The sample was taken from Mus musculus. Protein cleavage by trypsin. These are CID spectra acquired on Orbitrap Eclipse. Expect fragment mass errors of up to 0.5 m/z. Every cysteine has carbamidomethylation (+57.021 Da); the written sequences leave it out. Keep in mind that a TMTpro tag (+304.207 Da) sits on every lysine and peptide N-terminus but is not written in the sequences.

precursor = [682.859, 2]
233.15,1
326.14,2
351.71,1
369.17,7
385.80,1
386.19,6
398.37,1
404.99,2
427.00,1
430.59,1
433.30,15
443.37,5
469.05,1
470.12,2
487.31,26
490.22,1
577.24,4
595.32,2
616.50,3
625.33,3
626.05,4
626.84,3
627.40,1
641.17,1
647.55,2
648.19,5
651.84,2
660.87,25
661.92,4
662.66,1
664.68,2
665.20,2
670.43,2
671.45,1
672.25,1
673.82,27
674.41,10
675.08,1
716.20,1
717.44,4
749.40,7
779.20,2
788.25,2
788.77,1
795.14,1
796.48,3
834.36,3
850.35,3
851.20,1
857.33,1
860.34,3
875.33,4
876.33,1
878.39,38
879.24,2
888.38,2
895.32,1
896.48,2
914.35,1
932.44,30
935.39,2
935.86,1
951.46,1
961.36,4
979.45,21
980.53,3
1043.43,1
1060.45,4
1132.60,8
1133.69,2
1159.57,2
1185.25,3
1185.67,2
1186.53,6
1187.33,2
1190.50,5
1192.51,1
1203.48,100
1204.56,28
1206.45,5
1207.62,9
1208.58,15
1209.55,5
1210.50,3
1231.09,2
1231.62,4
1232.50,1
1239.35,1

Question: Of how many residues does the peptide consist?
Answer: 11 residues in total.

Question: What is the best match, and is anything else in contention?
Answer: {"QGSATETPGGR": "99%"}

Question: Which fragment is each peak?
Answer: 369.17 y4-NH3 | 386.19 y4 | 433.30 b1 | 487.31 y5 | 577.24 b3 | 648.19 b4 | 673.82 precursor-H2O++ | 717.44 y7 | 749.40 b5 | 850.35 a6 | 860.34 b6-H2O | 875.33 y9 | 876.33 y9 M+1 | 878.39 b6 | 879.24 b6 M+1 | 932.44 y10 | 961.36 b7-H2O | 979.45 b7 | 980.53 b7 M+1 | 1190.50 b10

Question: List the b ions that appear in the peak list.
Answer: b1, b3, b4, b5, b6, b7 and b10.

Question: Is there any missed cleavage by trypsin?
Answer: There are none.